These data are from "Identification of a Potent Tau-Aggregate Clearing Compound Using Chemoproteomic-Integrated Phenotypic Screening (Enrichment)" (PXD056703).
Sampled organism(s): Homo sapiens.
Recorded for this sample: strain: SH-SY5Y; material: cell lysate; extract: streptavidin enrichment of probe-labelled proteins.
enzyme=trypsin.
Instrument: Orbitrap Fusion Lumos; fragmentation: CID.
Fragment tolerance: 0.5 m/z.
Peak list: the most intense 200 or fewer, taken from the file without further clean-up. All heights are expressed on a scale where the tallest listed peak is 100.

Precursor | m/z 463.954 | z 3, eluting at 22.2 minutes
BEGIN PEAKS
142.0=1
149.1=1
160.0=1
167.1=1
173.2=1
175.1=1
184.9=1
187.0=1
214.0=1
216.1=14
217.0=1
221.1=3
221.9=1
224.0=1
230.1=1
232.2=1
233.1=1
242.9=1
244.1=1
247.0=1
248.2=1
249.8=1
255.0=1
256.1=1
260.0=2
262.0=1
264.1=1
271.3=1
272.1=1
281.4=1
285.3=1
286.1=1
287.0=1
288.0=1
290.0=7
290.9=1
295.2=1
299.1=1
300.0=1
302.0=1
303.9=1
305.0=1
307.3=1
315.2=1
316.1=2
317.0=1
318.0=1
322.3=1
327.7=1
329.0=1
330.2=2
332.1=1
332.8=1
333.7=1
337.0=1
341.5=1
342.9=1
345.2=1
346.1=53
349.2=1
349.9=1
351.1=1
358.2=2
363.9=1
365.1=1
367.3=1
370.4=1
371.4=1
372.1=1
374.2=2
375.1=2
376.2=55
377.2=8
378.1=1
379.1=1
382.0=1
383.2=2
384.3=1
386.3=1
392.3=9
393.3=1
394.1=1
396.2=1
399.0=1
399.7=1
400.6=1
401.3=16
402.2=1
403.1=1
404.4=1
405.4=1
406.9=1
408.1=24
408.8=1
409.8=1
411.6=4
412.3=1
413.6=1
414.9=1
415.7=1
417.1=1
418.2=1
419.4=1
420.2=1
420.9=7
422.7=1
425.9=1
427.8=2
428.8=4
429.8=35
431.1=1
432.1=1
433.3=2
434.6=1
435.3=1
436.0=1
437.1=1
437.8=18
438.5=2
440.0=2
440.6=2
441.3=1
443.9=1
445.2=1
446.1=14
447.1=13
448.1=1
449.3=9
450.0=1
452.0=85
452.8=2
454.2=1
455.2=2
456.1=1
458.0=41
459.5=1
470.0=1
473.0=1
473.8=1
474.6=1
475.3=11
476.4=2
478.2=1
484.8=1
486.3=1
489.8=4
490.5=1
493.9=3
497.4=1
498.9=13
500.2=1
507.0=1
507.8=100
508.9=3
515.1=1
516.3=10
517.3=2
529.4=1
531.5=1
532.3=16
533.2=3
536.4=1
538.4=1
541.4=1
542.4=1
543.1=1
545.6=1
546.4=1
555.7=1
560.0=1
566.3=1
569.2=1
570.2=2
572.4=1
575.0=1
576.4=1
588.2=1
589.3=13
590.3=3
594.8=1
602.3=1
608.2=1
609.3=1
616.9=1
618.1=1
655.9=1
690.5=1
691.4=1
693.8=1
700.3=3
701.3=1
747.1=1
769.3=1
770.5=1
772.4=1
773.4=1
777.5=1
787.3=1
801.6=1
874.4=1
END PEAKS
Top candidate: (tmt)-KSAPSTGGVK(tmt) [possible, 55%]; else K(tmt)SAPSTGGVK(tmt) [possible, 40%]
Too few site-determining ions to place the modification firmly.
Species: Homo sapiens
Ion assignments (best match): 376.2 y1; 475.3 y2; 532.3 y3; 589.3 y4; 346.1 y5^2+; 437.8 y7^2+; 516.3 b3; 700.3 b5; 401.3 b6^2+; 429.8 b7^2+; 507.8 b9^2+; 428.8 y7-18^2+; 392.3 b6-18^2+; 420.9 b7-18^2+; 449.3 b8-18^2+; 498.9 b9-18^2+; 377.2 y1 isotope; 476.4 y2 isotope; 517.3 b3 isotope; 533.2 y3 isotope; 590.3 y4 isotope; 701.3 b5 isotope